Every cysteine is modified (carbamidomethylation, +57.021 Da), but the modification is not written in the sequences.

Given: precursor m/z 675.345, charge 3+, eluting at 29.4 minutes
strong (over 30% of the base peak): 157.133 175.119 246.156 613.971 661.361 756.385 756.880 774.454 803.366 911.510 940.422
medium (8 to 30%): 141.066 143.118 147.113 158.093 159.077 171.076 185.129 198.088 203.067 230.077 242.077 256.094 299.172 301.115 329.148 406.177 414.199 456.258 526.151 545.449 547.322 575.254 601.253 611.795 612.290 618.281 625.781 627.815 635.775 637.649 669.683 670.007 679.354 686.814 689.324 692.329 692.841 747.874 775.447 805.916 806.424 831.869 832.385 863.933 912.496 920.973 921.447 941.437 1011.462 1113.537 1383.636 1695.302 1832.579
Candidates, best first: {"LANDVKENNDHLNGLTTR": "confident"}
Chemical formula: C83H138N28O31
Calculated monoisotopic mass: 2023.0083 Da
Bonds covered: 12 of 17
Observed mass: 2023.013 Da
Peak labels:
* 157.133 = a(2)
* 158.093 = y(1)-NH3
* 175.119 = y(1)
* 185.129 = b(2)
* 299.172 = b(3)
* 301.115 = int. AND
* 329.148 = int. NDV
* 414.199 = b(4)
* 456.258 = y(8)^2
* 547.322 = y(5)
* 613.971 = y(16)^3
* 627.815 = y(11)^2
* 637.649 = y(17)^3
* 661.361 = y(6)
* 692.329 = y(12)^2
* 747.874 = y(13)-NH3^2
* 756.385 = y(13)^2
* 756.880 = y(13)^2 M+1
* 774.454 = y(7)
* 805.916 = y(14)^2
* 806.424 = y(14)^2 M+1
* 911.510 = y(8)
* 1113.537 = b(10)

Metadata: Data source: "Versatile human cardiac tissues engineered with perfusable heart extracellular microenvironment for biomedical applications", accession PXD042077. The sample was taken from Sus scrofa domesticus. Sample details: material: decellularized heart extracellular matrix hydrogel. The digesting enzyme was trypsin. Fragmentation by HCD; spectra measured on Q Exactive HF.